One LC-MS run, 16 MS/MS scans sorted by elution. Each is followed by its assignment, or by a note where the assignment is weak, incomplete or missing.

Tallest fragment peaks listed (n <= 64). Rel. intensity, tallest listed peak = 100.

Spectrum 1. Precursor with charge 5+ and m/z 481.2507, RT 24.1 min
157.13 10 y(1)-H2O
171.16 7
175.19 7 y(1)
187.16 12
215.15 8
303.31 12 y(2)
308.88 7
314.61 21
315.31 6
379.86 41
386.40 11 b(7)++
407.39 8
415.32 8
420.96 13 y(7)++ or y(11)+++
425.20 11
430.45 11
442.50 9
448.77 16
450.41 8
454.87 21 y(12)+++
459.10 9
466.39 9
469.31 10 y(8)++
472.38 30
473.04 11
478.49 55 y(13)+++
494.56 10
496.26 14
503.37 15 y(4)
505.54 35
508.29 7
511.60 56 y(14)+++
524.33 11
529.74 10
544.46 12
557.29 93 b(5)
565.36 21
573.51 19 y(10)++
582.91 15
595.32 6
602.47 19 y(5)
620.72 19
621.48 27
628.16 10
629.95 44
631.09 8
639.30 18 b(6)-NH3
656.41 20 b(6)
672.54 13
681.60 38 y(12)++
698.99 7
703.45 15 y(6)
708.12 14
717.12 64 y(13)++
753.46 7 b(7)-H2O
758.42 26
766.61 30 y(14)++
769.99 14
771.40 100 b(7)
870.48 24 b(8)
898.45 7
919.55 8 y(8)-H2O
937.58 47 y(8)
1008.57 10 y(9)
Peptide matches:
- LRDGDVDVVATDHAPHTVAEKR with an M+1 precursor - 0.99
Mods: none | Molecular formula: C101H165N33O35 | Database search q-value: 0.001 | Observed mass: 2401.217 Da (M+1 peak)

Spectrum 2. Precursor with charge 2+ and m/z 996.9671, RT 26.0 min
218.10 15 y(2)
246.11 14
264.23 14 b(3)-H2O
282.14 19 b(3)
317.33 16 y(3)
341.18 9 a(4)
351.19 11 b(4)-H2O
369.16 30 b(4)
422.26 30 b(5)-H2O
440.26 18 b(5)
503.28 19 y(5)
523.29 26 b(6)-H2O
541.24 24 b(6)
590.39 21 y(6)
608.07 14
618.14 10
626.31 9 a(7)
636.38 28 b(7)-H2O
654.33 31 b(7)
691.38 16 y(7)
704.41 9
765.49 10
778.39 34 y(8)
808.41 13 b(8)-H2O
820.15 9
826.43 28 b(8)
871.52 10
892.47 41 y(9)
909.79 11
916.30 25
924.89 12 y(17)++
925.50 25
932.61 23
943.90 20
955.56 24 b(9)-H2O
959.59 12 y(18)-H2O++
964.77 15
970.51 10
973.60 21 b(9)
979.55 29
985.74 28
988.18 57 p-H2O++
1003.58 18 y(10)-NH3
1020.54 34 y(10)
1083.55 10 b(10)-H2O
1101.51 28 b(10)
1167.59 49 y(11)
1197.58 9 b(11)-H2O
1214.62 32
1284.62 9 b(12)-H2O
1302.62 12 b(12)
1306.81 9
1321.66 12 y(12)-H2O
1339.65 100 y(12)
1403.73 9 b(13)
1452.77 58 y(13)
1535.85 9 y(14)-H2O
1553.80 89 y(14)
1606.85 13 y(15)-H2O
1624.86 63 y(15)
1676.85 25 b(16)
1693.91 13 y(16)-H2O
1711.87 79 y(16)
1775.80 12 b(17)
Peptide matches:
- GSHSATLD[Carbamidomethyl]FQNSTSGEVAK - 0.90
Mods: carbamidomethylation on D8 | Molecular formula: C82H129N25O33 | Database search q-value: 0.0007 | Observed mass: 1991.920 Da

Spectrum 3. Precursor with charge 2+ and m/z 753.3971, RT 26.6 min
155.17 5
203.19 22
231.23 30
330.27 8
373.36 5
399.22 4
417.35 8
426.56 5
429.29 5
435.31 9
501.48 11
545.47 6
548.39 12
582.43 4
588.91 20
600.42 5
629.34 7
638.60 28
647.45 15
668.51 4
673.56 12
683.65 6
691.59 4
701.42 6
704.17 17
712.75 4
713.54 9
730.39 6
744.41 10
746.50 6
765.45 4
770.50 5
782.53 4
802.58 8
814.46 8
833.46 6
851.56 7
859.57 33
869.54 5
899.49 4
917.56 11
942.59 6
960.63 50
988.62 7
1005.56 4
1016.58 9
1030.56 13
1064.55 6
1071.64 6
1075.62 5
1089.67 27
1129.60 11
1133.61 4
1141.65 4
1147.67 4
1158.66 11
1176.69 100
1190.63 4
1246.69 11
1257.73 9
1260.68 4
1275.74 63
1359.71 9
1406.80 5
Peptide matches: not identified
Observed mass: 1504.780 Da

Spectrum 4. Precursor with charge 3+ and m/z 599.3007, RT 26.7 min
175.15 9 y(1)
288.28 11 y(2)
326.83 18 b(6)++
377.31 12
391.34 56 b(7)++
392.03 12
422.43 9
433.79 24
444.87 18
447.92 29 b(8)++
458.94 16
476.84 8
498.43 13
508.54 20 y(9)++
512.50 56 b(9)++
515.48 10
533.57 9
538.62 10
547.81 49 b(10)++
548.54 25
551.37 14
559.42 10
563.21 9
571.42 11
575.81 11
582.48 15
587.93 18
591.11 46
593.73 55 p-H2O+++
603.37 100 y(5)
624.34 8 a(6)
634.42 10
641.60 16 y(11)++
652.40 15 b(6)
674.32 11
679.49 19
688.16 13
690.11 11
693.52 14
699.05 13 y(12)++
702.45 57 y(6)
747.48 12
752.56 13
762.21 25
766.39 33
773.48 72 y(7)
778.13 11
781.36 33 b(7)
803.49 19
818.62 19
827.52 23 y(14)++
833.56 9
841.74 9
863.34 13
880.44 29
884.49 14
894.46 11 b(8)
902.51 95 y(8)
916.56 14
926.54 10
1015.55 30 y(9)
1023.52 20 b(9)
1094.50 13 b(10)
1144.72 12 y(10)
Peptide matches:
- AAEKN[Deamidated]HEIEAVGEELR - 0.95
Mods: deamidation on N5 | Molecular formula: C75H122N22O29 | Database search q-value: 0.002 | Observed mass: 1794.880 Da

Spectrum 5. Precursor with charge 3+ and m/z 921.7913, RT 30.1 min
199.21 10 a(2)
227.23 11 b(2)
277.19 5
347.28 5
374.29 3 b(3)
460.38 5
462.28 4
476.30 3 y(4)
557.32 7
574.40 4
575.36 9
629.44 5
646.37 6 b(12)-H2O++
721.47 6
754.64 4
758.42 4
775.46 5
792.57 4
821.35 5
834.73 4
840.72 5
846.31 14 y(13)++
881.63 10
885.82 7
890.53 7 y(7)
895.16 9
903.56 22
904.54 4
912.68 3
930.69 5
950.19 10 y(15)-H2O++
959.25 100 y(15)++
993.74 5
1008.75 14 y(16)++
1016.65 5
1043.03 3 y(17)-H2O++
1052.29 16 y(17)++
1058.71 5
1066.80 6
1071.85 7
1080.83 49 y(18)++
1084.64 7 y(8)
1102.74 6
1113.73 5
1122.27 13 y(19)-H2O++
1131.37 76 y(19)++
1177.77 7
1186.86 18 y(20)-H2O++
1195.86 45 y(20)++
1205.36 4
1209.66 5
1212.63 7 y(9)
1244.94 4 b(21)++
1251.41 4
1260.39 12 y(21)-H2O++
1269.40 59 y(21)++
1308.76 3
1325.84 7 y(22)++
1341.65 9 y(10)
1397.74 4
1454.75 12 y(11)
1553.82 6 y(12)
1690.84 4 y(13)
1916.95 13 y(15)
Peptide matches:
- LLFETGSVPEHVIEQH[Carbamidomethyl]REEAEEK - 0.60
- anything else - 0.40
Observed mass: 2762.352 Da

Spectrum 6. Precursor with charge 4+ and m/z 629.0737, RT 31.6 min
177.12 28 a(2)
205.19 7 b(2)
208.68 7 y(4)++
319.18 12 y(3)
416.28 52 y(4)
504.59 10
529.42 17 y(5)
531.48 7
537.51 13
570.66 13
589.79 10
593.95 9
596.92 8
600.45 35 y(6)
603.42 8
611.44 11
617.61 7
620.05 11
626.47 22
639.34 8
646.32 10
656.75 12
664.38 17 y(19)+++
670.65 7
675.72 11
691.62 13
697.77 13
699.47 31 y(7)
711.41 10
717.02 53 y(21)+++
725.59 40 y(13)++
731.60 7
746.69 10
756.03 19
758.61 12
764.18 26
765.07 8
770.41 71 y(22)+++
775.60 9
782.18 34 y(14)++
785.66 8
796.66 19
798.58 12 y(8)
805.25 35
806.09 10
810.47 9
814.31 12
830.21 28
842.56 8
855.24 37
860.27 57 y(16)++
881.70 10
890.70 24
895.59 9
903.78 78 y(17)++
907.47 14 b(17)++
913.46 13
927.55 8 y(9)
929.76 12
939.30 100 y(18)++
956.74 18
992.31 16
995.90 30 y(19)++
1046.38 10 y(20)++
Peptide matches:
- GFC[Carbamidomethyl]GTIASGVIHRNDEVVALPSGR with an M+1 precursor - 0.99
Mods: carbamidomethylation on C3 | Molecular formula: C107H174N34O34S | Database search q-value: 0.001 | Observed mass: 2512.266 Da (M+1 peak)

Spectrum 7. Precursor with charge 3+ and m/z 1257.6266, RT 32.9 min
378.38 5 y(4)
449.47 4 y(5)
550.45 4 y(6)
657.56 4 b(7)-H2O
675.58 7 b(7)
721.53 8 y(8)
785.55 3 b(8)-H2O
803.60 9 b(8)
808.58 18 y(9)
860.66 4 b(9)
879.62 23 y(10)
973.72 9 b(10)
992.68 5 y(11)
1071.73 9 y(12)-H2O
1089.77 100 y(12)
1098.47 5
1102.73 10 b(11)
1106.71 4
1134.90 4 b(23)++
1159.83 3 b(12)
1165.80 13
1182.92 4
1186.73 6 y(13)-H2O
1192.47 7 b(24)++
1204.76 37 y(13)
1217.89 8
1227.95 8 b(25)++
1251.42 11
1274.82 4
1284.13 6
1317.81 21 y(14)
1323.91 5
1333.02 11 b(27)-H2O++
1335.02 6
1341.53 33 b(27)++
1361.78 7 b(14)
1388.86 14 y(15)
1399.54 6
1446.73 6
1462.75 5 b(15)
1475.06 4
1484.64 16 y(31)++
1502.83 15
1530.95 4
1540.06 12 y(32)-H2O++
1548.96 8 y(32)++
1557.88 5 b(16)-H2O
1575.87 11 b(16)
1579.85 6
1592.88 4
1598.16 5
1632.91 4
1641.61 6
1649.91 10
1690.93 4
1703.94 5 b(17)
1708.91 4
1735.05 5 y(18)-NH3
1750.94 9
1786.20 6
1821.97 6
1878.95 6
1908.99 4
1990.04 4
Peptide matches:
- AKTSTSVQGLEGSDTLKGTSATFN[Deamidated]ALDPIASGNTASGSK - 0.90
Mods: deamidation on N24 | Molecular formula: C157H260N44O63 | Observed mass: 3769.858 Da

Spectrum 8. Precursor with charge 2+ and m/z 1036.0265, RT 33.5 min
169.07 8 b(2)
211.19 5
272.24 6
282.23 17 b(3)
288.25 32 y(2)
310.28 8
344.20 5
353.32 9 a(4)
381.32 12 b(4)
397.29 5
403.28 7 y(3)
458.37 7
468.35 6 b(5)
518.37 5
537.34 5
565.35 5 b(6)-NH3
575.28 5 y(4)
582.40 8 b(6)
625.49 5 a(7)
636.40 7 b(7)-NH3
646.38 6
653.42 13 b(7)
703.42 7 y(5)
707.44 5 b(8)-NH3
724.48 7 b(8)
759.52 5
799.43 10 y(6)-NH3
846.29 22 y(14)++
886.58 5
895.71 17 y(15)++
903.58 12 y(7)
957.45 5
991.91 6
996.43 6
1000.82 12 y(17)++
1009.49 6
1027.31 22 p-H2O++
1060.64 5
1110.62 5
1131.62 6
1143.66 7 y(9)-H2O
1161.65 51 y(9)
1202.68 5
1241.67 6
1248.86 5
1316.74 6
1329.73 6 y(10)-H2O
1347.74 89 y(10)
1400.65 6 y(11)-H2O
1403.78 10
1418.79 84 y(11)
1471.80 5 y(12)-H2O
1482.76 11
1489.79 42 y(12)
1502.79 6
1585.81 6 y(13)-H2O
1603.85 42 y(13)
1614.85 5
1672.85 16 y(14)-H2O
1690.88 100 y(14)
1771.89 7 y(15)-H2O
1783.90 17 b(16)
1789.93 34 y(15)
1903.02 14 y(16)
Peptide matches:
- APIVSNAAWEESLKD[Carbamidomethyl]DIR - 0.40
- APIVSNAAWE[Carbamidomethyl]ESLKDDIR - 0.15
- APIVSNAAWEESLK[Carbamidomethyl]DDIR - 0.10
- anything else - 0.35
Localization is not certain.
Observed mass: 2070.038 Da

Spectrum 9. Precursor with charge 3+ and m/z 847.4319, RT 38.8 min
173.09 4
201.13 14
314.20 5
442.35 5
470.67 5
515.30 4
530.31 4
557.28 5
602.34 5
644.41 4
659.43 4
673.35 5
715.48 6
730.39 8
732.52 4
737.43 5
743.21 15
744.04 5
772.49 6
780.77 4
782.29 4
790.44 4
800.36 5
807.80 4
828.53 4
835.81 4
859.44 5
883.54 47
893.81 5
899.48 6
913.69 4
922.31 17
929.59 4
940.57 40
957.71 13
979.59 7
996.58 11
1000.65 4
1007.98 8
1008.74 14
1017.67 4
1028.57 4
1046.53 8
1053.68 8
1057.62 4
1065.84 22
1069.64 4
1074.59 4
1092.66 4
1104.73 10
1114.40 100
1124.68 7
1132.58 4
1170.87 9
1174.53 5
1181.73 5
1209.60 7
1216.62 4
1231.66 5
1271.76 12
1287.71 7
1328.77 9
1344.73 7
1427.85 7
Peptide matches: unknown
Observed mass: 2539.274 Da

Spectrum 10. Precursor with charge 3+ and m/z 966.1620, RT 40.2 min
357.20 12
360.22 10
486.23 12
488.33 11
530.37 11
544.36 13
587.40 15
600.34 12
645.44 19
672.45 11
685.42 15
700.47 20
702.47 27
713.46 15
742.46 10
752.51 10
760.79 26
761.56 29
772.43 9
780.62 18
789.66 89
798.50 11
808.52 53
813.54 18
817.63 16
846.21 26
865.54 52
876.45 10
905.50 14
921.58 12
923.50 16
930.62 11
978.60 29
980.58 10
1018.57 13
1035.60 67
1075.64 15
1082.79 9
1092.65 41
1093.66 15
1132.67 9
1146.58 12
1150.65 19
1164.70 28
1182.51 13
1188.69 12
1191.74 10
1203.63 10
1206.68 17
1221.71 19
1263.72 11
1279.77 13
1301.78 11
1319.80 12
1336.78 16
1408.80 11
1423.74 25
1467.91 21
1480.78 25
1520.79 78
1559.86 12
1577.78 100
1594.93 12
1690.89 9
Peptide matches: no confident match
Observed mass: 2895.464 Da

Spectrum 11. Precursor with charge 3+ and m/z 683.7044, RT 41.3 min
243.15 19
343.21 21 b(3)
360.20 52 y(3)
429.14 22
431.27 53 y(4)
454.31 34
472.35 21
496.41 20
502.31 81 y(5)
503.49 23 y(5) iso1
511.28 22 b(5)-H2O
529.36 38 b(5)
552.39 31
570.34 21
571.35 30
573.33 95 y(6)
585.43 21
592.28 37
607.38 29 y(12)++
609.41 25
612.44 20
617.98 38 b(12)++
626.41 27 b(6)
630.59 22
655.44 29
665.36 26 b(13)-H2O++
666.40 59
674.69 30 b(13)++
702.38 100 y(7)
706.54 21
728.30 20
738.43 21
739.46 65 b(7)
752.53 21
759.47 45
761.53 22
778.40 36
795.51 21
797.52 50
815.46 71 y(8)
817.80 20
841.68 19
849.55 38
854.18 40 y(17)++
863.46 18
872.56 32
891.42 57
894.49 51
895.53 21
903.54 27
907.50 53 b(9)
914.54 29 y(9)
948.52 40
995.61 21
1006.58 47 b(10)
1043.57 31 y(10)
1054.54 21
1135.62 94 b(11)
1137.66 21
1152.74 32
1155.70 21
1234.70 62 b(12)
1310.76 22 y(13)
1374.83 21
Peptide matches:
- [Carbamidomethyl]-ALTGEPLPAVEVLEAAAGRQ - 0.65
- ALTGE[Carbamidomethyl]PLPAVEVLEAAAGRQ - 0.05
- anything else - 0.30
Localization is not certain.
Observed mass: 2048.091 Da

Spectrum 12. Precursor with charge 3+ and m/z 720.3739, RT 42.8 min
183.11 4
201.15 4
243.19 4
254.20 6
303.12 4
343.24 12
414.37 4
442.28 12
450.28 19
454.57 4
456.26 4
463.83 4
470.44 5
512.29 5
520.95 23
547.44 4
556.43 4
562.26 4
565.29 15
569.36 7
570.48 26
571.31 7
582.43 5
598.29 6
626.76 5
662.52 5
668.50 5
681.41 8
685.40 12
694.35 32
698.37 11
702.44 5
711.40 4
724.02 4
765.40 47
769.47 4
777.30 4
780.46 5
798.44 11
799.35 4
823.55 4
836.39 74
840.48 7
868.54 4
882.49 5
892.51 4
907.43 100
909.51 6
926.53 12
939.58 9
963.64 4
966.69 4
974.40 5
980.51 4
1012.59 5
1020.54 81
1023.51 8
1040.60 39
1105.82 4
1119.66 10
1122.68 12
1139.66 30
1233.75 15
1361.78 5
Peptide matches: unassigned
Observed mass: 2158.100 Da

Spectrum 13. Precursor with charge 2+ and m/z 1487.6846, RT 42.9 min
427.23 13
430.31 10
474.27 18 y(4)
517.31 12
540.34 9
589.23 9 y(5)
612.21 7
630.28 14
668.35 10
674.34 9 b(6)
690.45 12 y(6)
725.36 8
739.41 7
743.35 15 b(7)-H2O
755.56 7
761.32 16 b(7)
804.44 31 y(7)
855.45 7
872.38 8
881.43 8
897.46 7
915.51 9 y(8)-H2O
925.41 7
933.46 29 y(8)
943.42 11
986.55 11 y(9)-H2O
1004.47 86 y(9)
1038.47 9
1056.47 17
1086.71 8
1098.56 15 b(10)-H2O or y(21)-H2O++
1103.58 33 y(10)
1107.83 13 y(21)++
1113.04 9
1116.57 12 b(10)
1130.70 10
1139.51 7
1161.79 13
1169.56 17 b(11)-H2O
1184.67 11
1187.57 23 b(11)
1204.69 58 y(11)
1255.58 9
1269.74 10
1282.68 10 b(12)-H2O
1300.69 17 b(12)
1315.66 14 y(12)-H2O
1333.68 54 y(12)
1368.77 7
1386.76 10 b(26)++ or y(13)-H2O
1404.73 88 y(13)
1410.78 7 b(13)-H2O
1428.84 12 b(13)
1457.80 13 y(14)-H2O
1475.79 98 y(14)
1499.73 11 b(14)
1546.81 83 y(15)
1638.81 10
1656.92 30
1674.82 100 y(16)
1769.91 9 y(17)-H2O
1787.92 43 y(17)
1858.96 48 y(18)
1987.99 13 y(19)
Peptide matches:
- MIN[Deamidated]GEQSPEEAIQAAAETVAENTDRDLA - 0.85
- anything else - 0.15
Mods: deamidation on N3 | Molecular formula: C121H196N34O51S | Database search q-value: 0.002 | Observed mass: 2973.355 Da

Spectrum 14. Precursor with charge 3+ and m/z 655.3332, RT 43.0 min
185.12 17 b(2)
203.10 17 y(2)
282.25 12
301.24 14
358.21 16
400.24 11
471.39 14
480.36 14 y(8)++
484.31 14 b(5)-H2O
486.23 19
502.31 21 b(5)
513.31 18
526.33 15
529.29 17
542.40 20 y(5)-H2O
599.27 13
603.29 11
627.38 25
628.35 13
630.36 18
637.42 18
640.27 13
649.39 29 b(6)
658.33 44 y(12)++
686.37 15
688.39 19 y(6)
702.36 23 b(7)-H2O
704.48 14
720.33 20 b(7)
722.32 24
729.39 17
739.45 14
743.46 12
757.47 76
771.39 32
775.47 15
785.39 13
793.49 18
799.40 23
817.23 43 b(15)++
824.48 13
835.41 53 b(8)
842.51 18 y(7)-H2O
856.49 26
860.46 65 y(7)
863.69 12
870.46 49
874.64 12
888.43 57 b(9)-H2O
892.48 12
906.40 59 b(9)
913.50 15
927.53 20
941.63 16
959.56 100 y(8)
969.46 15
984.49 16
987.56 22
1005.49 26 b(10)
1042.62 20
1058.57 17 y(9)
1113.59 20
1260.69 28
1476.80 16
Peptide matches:
- LATSEFADAVVD[Carbamidomethyl]KIDELA - 0.45
- LATSEFADAVVDKID[Carbamidomethyl]ELA - 0.30
- LATSEFADAVVDKIDE[Carbamidomethyl]LA - 0.10
- anything else - 0.15
Localization is not certain.
Observed mass: 1962.978 Da

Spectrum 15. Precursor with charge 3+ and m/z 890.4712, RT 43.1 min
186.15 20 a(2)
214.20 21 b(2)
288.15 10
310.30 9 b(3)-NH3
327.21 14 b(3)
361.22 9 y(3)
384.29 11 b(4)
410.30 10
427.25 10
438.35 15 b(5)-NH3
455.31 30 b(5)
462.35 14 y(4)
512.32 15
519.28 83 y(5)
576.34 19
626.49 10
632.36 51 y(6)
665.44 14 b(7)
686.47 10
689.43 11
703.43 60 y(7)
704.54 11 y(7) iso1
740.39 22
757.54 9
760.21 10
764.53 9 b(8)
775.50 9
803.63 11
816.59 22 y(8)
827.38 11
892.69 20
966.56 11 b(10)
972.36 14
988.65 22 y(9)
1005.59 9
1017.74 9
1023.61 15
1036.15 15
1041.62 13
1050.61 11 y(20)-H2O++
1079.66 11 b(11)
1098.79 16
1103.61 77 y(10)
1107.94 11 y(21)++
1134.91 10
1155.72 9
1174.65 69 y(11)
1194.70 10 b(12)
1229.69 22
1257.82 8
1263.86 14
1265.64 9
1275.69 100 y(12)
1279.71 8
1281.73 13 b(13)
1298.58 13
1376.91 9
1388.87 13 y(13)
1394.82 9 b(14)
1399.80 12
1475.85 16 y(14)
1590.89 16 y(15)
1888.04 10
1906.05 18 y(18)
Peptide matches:
- NVLGAPIVSDLDSLTADD[Carbamidomethyl]LAIGTVSR - 0.70
- anything else - 0.30
Observed mass: 2668.392 Da

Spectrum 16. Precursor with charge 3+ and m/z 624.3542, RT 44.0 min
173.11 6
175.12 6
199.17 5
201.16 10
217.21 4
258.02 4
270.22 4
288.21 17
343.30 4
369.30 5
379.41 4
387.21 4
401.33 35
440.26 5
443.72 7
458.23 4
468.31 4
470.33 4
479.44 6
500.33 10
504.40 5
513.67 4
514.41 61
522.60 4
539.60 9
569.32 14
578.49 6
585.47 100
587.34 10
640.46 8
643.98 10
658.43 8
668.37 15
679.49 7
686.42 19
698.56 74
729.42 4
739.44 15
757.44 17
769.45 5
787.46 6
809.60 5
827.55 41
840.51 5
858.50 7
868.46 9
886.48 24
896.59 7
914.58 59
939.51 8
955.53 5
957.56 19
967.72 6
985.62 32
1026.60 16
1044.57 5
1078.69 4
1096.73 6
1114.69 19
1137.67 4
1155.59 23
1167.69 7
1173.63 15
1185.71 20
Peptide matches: no peptide assigned
Observed mass: 1870.041 Da

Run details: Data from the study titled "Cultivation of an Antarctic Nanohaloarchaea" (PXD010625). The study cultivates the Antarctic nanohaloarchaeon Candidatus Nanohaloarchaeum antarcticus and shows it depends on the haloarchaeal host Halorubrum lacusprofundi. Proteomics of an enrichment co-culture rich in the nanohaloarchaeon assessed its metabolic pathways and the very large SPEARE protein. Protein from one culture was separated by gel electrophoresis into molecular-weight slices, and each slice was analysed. Experimental condition: run type: fraction series; organism: Candidatus Nanohaloarchaeum antarcticus with Halorubrum lacusprofundi (enrichment co-culture); material: cells (whole cell protein extract); extract: SDS-PAGE gel slice, in-gel trypsin digest; fraction: gel slice 52-95 kDa. Digest: trypsin. Tandem mass spectra were obtained on Orbitrap Fusion Lumos. Fragment tolerance: 0.5 m/z.